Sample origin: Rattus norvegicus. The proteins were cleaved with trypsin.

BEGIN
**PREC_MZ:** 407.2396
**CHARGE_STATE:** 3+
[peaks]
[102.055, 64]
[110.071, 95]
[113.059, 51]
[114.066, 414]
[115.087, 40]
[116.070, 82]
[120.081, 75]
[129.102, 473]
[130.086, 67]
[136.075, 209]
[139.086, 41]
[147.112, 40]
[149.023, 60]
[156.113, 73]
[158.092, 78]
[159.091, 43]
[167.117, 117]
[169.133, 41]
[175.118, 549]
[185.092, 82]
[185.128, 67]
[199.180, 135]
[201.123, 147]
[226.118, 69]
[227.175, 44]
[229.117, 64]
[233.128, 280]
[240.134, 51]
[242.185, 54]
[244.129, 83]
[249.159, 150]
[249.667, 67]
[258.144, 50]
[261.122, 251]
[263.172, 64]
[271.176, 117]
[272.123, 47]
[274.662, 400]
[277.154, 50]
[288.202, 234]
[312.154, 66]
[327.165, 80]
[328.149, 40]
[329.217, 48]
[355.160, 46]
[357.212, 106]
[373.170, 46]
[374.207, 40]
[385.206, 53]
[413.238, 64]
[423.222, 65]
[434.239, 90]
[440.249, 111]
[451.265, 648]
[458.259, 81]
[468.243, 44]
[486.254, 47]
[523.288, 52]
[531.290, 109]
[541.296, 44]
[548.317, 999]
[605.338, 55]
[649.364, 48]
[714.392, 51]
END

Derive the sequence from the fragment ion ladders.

The uncharged mass of the precursor at m/z 407.2396 (3+) is 1218.697 Da.

Beginning at water plus a proton (19.018), read the y ions from the C-terminus:
y1 175.118: +156.100 = R
y2 288.202: +113.084 = L/I
y3 451.265: +163.063 = Y
y4 548.317: +97.052 = P
y5 649.364: +101.047 = T
MH+ exceeds the last y ion by 570.34, corresponding to a gap (residues unknown)

b fragments, read from the N-terminus, starting with one proton (1.007):
b2 242.185: +241.178 = a mass that would fit K + L/I
b3 357.212: +115.027 = D

Joining the ladders at b 357.212 and y 649.364: 214.14 = a mass that would fit L/I + T

Together the steps give [gap 241.178]D[gap 214.14]TPYLR, with each open stretch written as its mass. Any L could be I.

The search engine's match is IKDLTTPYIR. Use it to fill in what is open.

241.178 Da is IK, whose residues add up to 241.179.
214.14 Da is LT, whose residues add up to 214.132.
Calculated mass 1218.697 Da; observed 1218.697 Da.

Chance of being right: 95%
Peak labels:
136.075	imm. Y
158.092	y1-NH3
175.118	y1
201.123	internal-DL-CO
229.117	internal-DL
233.128	internal-PY-CO
242.185	b2
244.129	internal-KD
249.159	internal-YI-CO
261.122	internal-PY
271.176	y2-NH3
274.662	y4++
277.154	internal-YI
288.202	y2
329.217	a3
357.212	b3
374.207	internal-PYI
413.238	internal-LTTP
434.239	y3-NH3
451.265	y3
458.259	internal-KDLT
531.290	y4-NH3
548.317	y4
649.364	y5